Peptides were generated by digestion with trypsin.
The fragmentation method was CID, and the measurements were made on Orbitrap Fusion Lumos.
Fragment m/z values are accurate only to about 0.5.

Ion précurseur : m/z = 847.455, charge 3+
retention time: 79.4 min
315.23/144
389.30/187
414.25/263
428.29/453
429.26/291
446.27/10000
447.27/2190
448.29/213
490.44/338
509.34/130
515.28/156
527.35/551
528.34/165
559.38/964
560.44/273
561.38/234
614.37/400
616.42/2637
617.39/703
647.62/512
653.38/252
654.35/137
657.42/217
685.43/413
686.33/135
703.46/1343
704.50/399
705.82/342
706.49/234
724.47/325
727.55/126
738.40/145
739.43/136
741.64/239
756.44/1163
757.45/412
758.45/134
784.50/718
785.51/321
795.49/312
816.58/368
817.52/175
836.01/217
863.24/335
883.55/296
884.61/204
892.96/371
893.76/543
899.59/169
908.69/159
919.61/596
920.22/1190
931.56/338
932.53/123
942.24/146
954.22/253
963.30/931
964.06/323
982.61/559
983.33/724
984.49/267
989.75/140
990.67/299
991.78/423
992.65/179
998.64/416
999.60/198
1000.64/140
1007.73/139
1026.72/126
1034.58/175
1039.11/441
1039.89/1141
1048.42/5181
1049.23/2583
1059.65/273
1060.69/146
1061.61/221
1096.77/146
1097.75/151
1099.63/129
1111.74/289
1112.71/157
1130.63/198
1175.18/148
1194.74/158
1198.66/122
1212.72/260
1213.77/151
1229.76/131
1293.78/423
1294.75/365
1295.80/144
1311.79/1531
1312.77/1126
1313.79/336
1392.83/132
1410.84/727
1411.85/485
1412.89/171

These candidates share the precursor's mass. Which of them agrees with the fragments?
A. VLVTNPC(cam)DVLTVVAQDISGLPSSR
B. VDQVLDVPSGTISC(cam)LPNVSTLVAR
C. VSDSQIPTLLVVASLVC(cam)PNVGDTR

Answer: A

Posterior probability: 0.99
Peak assignments:
- y4, 446.27
- y5, 559.38
- y6, 616.42
- y7, 703.46
- y8, 816.58
- y9, 931.56
- y10, 1059.65
- y12, 1229.76
- b5, 527.35
- b7, 784.50
- b10, 1111.74
- b12, 1311.79
- b13, 1410.84
- b14^2, 741.64
- b17^2, 919.61
- b18^2, 963.30
- b19^2, 991.78
- b20^2, 1048.42
- y4-H2O, 428.29
- y7-H2O, 685.43
- b12-H2O, 1293.78
- b19-H2O^2, 982.61
- b20-H2O^2, 1039.11
- a7, 756.44
- y4 M+1, 447.27
- b5 M+1, 528.34
- y5 M+1, 560.44
- y6 M+1, 617.39
- y7-H2O M+1, 686.33
- y7 M+1, 704.50
- b7 M+1, 785.51
- y8 M+1, 817.52
- y9 M+1, 932.53
- y10 M+1, 1060.69
- b10 M+1, 1112.71
- b12 M+1, 1312.77